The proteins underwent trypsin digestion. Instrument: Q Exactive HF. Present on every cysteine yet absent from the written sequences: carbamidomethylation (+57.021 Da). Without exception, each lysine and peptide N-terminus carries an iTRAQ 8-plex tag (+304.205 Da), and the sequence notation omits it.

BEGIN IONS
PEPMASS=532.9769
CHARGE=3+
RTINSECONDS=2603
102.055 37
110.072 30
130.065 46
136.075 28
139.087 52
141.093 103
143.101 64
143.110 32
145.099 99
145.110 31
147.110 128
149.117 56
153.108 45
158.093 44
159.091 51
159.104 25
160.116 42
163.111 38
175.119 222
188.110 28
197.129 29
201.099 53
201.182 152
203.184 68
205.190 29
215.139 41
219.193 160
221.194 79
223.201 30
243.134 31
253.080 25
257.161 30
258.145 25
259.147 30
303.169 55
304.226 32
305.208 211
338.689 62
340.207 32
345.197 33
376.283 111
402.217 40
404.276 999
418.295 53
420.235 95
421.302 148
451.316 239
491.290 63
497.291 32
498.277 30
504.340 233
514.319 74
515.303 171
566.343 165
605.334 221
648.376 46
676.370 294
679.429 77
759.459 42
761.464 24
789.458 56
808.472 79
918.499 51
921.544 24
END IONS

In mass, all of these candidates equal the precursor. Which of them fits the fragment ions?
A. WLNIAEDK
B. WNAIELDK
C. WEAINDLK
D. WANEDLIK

B

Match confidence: near certain, 99%
Interpreted peaks:
ion	m/z
y1	451.316
y2	566.343
y3	679.429
y4	808.472
y5	921.544
b1	491.290
b2	605.334
b3	676.370
b4	789.458
b5	918.499
a3	648.376
a4	761.464
E immonium	102.055
W immonium	159.091